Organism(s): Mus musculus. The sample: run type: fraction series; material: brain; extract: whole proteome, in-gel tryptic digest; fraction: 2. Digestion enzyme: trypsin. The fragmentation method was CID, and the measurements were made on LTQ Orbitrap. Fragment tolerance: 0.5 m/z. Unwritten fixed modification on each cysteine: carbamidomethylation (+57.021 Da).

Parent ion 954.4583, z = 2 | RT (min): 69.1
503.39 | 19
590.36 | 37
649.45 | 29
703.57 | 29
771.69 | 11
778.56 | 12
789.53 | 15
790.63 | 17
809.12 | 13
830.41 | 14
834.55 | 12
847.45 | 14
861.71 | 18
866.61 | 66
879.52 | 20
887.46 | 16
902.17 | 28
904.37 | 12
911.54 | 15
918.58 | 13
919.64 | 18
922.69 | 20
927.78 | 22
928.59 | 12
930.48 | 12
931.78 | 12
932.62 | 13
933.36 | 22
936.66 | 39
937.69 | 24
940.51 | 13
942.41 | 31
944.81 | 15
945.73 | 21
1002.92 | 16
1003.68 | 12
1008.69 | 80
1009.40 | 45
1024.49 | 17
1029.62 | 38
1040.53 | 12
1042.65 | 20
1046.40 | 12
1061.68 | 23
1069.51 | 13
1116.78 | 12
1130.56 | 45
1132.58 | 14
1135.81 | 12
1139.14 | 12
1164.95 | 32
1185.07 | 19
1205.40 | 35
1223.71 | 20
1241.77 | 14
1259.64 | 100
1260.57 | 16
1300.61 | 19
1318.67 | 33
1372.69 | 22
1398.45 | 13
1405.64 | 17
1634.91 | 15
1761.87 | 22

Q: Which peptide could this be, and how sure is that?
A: LCDFIETYYLSEQVK (confidence 99%)

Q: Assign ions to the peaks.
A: 503.39 -> y4; 590.36 -> y5; 649.45 -> b5; 703.57 -> y6; 778.56 -> b6; 866.61 -> y7; 879.52 -> b7; 945.73 -> parent-18^2+; 1024.49 -> b8-18; 1029.62 -> y8; 1042.65 -> b8; 1130.56 -> y9; 1205.40 -> b9; 1259.64 -> y10; 1260.57 -> y10 isotope; 1300.61 -> b10-18; 1318.67 -> b10; 1372.69 -> y11; 1405.64 -> b11; 1634.91 -> y13; 1761.87 -> b14